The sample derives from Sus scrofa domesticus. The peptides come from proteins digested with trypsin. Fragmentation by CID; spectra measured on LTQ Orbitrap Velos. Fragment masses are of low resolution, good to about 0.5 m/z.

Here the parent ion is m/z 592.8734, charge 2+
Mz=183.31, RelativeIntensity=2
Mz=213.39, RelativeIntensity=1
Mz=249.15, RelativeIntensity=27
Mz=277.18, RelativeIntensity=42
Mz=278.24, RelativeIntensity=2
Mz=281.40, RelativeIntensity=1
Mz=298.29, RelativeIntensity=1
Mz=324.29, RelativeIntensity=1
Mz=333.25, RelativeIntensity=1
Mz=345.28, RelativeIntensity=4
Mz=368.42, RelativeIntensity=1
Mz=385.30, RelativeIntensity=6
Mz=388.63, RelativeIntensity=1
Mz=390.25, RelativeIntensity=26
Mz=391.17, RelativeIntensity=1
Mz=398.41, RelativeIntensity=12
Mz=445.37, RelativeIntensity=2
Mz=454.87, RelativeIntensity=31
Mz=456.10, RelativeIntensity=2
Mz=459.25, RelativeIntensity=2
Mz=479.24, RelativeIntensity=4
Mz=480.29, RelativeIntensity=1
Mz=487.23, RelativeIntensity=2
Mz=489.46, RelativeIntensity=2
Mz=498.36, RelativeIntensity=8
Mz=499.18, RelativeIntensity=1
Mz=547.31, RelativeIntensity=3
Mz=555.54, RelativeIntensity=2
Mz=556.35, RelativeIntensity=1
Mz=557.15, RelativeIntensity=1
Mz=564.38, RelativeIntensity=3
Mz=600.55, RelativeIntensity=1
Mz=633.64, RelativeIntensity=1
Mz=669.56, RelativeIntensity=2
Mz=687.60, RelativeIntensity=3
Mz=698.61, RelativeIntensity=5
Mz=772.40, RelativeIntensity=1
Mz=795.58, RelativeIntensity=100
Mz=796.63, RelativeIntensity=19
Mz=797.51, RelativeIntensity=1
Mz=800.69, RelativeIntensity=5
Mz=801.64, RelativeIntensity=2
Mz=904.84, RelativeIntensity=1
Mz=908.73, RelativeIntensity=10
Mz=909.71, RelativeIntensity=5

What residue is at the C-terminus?
Arginine, written R.

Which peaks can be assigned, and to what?
385.30 y3 +PLR
498.36 y4 +L
698.61 y6 +LS
795.58 y7 +P
398.41 y7(2+)
908.73 y8 +L
454.87 y8(2+)
277.18 b2 +IY
390.25 b3 +L
487.23 b4 +P
687.60 b6 +LS
800.69 b7 +L
669.56 b6-18
249.15 a2
391.17 b3 M+1
499.18 y4 M+1
796.63 y7 M+1
801.64 b7 M+1
909.71 y8 M+1

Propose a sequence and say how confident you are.
IYLPLSLPLR (99%)

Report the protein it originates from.
ATP synthase complex subunit 8 (ATPase 8, Q94PW4), residues 58 to 67 (not unique: other genes encoding it, 1).

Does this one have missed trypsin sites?
Count: 0.

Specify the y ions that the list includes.
y3, y4, y6, y7 and y8.